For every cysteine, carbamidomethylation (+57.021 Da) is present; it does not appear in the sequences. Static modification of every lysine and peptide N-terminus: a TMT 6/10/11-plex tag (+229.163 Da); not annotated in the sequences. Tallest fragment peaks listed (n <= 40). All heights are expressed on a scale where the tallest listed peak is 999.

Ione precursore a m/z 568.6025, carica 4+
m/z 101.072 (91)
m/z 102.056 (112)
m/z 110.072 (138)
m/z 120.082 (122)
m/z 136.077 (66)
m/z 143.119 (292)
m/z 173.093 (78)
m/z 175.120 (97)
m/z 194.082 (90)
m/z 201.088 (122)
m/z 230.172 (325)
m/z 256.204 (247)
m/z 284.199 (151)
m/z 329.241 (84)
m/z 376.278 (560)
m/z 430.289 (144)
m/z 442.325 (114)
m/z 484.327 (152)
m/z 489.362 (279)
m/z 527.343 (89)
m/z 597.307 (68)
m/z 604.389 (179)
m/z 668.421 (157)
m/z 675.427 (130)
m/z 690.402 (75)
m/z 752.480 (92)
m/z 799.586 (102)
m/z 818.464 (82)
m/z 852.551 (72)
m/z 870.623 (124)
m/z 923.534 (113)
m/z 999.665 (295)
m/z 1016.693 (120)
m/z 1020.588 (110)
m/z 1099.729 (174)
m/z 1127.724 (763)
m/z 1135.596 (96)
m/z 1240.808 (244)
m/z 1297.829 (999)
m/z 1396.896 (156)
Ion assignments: 376.278 y1 +K | 489.362 y2 +I | 604.389 y3 +D | 675.427 y4 +A | 799.586 b3 +KIV | 870.623 b4 +A | 999.665 b5 +E | 1127.724 b6 +Q | 1240.808 b7 +L | 1297.829 b8 +G | 1396.896 b9 +V | 1099.729 a6 | 173.093 int. AE-28 | 201.088 int. AE | 284.199 int. IVA | 101.072 immonium Q | 102.056 immonium E | 230.172 whole tag
Sequence: KIVAEQLGVAEADIK - 99%
Modifications: only the fixed ones; Intensity explained: 65%; Cleavages seen: 11 of 14; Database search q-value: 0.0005; Measured neutral mass: 2270.381 Da

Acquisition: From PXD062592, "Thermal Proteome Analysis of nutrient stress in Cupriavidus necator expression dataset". The sample material stems from Cupriavidus necator H16. Conditions of this sample: strain: H16; material: cells. Digestion of the proteins employed trypsin. The spectra were recorded on Q Exactive. Multiply charged fragments may be listed at their singly charged m/z, since the data were charge-deconvoluted.